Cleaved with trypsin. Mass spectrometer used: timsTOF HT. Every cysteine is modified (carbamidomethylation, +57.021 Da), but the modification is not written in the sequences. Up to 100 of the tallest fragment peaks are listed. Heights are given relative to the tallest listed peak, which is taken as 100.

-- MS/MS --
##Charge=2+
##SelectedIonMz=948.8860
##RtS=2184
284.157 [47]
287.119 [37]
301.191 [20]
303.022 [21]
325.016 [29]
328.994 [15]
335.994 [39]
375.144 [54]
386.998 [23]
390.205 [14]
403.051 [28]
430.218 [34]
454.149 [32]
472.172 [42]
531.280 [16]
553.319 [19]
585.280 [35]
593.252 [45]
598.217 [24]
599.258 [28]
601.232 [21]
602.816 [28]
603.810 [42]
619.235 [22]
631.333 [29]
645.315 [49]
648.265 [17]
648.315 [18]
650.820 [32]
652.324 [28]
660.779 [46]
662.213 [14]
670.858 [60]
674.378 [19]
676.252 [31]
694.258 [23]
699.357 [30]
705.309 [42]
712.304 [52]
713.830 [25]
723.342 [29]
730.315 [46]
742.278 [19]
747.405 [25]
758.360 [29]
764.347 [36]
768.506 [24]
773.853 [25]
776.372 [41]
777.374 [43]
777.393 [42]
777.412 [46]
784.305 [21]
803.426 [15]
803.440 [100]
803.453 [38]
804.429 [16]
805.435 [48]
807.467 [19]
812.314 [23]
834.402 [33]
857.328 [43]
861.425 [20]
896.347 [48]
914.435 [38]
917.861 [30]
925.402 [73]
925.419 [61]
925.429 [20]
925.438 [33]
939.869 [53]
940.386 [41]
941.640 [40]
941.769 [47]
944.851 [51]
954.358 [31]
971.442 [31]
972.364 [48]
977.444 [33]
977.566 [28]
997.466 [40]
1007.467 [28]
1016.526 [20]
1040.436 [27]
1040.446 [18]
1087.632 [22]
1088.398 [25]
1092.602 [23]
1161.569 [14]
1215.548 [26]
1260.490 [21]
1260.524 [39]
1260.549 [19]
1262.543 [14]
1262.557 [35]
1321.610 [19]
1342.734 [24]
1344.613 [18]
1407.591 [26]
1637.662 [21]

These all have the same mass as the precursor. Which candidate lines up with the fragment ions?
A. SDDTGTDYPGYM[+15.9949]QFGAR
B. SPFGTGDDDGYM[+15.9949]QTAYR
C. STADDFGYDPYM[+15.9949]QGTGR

Result: C, STADDFGYDPYM[+15.9949]QGTGR.

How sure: secure
Interpreted peaks: y8 = 925.419; b4 = 375.144; parent-H2O 2+ = 939.869; b9 = 972.364; y10-H2O 2+ = 593.252; b8 = 857.328; b5-H2O = 472.172; parent-NH3 2+ = 940.386; y11 = 1260.524; b9-H2O = 954.358; b7-H2O = 676.252; y12 = 1407.591; b7 = 694.258; b6-H2O = 619.235; y14 = 1637.662; y9 = 1040.446; y6-NH3 = 648.265; y4 = 390.205